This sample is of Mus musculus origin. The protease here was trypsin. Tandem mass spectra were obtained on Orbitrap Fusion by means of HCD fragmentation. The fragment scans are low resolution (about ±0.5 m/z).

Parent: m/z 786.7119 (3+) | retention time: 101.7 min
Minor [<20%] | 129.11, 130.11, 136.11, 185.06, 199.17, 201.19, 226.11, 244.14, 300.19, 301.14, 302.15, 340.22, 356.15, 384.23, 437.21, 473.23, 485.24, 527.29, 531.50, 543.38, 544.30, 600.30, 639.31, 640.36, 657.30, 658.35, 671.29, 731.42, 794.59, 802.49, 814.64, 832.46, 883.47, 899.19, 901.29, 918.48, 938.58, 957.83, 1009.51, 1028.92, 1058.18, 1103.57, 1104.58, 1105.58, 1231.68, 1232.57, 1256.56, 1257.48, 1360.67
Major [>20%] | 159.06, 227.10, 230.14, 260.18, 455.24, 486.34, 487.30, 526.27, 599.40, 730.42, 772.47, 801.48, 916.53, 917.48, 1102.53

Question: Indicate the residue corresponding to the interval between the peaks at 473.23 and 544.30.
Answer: The match is alanine (A): gap 71.07, residue mass 71.04.

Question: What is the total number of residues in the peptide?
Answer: The peptide has 22 residues.

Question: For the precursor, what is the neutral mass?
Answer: The calculation (m/z − 1.00728) × 3 returns 2357.114 Da.

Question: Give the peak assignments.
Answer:
- 129.11: y1-H2O
- 230.14: b3
- 260.18: y2
- 300.19: y5^2
- 301.14: b4
- 384.23: b5-H2O
- 455.24: b6-H2O
- 473.23: b6
- 486.34: y4
- 487.30: y4+i
- 526.27: b7-H2O
- 527.29: b7-H2O+i
- 544.30: b7
- 599.40: y5
- 639.31: b8-H2O
- 640.36: b8-H2O+i
- 657.30: b8
- 730.42: y6
- 731.42: y6+i
- 772.47: b9
- 801.48: y7
- 802.49: y7+i
- 899.19: y15-H2O^2
- 916.53: y8
- 917.48: y8+i
- 1102.53: y9
- 1103.57: y9+i
- 1231.68: y10
- 1232.57: y10+i
- 1256.56: b13
- 1257.48: b13+i
- 1360.67: y11

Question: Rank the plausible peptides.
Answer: SAAATAALDPEEEWDAMLPELK, secure, 99%

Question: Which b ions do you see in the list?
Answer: b3, b4, b6, b7, b8, b9 and b13.